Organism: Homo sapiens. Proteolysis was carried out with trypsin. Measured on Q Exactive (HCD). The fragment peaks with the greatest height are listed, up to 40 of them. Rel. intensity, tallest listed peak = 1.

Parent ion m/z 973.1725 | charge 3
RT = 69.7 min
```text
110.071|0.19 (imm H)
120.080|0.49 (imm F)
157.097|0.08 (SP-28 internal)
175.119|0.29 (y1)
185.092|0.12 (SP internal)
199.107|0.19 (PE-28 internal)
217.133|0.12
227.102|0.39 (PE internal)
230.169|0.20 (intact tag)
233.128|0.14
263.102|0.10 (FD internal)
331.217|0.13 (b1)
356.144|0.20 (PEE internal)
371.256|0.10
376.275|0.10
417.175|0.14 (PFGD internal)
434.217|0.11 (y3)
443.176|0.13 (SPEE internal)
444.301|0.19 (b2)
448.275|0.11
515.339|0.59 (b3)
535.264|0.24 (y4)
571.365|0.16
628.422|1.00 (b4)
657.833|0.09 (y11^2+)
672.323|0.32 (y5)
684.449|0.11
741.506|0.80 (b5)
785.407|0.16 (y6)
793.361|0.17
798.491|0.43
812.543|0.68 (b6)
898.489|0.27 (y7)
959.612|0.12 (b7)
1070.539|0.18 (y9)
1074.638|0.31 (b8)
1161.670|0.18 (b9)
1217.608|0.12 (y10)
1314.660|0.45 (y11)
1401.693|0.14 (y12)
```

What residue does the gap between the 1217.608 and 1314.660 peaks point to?
Measured gap 97.052 versus residue mass 97.053: a match to proline (P).

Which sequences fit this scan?
[TMT6plex]-TLALLAFDSPEESPFGDLLHTMQR - firm

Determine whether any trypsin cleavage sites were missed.
None present.

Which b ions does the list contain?
b1, b2, b3, b4, b5, b6, b7, b8 and b9.